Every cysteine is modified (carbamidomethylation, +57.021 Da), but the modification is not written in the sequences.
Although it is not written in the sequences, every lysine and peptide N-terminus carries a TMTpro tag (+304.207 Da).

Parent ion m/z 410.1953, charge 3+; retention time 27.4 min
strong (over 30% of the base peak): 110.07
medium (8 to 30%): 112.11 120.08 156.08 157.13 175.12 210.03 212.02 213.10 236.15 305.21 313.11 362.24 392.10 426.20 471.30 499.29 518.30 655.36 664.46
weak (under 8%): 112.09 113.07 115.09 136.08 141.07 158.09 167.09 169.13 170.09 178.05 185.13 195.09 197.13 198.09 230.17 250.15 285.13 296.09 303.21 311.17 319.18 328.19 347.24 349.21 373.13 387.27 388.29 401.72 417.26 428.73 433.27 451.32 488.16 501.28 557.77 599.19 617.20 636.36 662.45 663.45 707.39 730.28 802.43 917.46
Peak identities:
156.08  y1 +H
213.10  y2 +G
373.13  y3 +C
488.16  y4 +D
617.20  y5 +E
730.28  y6 +I
362.24  b1 +G
499.29  b2 +H
250.15  b2(2+)
428.73  b5(2+) +IED
195.09  y2-H2O
599.19  y5-H2O
471.30  a2
110.07  imm. H
305.21  whole tag
Peptide candidates:
1. GHIEDCGH (prob. 0.99)
Modified residues: only the fixed ones; Chemical formula: C44[13C]7H78N14[15N]2O17S; Calculated mass: 1227.5627 Da; Precursor mass error: +1.1 ppm; Bonds covered: 7 of 7; Source protein: Bifunctional epoxide hydrolase 2 (Ephx2, P34914); Protein positions: 516-523; Termini: one end was not made by the enzyme; Order not fixed by the main ion series: none

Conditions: Species listed for the study: Acyrthosiphon pisum and Mus musculus. Conditions of this sample: material: tissue membrane protein fraction (pooled TMT mix of six tissues); tmt channels: kidney, heart, brain, liver, brown adipose tissue, white adipose tissue (2 replicates each), tissue mixture; extract: SDC-ACE enriched de-palmitoylated peptides; method: TMTpro labelling, high pH RP fractionation, Orbitrap Exploris 480, HCD; fraction: high pH fraction 04. Peptides were produced with trypsin as the protease. Fragmentation: HCD.